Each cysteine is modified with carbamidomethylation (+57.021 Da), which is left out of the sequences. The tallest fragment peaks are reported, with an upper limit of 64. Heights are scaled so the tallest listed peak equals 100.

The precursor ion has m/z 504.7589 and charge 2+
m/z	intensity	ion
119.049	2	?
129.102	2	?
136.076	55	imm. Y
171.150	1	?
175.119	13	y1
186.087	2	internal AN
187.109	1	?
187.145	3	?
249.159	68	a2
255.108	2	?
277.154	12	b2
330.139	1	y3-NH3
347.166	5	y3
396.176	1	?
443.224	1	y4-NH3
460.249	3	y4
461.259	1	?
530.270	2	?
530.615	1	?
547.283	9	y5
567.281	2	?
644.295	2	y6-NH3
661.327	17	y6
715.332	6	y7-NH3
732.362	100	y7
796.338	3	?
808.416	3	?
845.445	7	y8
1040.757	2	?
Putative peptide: YIANSLGDR
Est. probability: 99%
Close rivals: none found
Mods: none | Formula: C43H69N13O15 | Calculated mass: 1007.5036 Da | Error: -0.4 ppm | Explained intensity: 92% | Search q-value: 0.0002 | Order taken from the database: G7-D8

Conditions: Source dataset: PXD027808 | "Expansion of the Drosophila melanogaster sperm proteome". The sample analysed here came from Drosophila melanogaster. Sample conditions: strain: w1118; material: sperm from seminal vesicles; time: 7 days old; medium: cornmeal medium. Protein cleavage by trypsin. Data acquired on Q Exactive.